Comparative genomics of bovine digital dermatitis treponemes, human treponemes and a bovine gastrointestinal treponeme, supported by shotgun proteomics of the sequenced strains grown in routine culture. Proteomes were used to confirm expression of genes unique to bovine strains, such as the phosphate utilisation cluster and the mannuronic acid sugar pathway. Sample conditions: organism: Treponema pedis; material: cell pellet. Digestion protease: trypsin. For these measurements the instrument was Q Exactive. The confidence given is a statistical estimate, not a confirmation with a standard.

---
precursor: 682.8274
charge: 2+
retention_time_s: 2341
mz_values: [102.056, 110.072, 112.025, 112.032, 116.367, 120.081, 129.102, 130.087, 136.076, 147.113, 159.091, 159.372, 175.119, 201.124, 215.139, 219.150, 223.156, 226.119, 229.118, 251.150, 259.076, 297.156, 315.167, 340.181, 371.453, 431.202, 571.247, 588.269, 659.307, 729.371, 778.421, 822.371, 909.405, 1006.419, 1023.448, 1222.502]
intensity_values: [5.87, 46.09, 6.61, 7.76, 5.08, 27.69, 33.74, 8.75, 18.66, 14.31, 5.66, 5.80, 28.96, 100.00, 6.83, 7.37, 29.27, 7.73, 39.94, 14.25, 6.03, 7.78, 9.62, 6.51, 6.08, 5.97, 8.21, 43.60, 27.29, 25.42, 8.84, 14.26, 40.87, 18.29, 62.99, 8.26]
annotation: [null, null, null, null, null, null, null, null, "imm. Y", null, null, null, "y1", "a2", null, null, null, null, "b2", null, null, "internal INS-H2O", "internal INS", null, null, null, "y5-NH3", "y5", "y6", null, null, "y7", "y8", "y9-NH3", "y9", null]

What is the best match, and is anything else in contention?
DIINSYAPNSDR (99%)